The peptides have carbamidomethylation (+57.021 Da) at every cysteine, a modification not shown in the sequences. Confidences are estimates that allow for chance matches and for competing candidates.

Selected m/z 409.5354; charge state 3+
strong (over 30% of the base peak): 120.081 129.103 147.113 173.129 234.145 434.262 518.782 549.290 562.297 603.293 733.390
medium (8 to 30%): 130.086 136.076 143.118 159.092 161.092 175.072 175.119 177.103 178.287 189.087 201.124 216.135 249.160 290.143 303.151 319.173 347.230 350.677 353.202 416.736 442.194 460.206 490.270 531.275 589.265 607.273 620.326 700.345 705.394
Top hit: DSKEFADSISK
Estimated confidence: 99%
Alternatives: none
PTMs: none
Calculated monoisotopic mass: 1225.5826 Da
Share of listed intensity explained: 59%
Residues the ladder does not order: D1-E4
Fragment annotation: immonium F = 120.08, y1-H2O = 129.10, y1-NH3 = 130.09, y1 = 147.11, internal SI-CO = 173.13, a2 = 175.07, internal SI = 201.12, y2-H2O = 216.14, y2 = 234.15, y3 = 347.23, y4 = 434.26, b4-H2O = 442.19, b4 = 460.21, y5-H2O = 531.28, y5 = 549.29, b5-H2O = 589.27, b5 = 607.27, y6 = 620.33

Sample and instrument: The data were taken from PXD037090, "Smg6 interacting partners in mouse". Species: Mus musculus. The sample: material: chromatoid body from testis; genotype: control (Smg6 floxed, Ngn3-Cre negative); extract: DDX4 immunoprecipitation (chromatoid body isolation). Protein digestion was performed with trypsin. Acquired on LTQ Orbitrap Elite with HCD.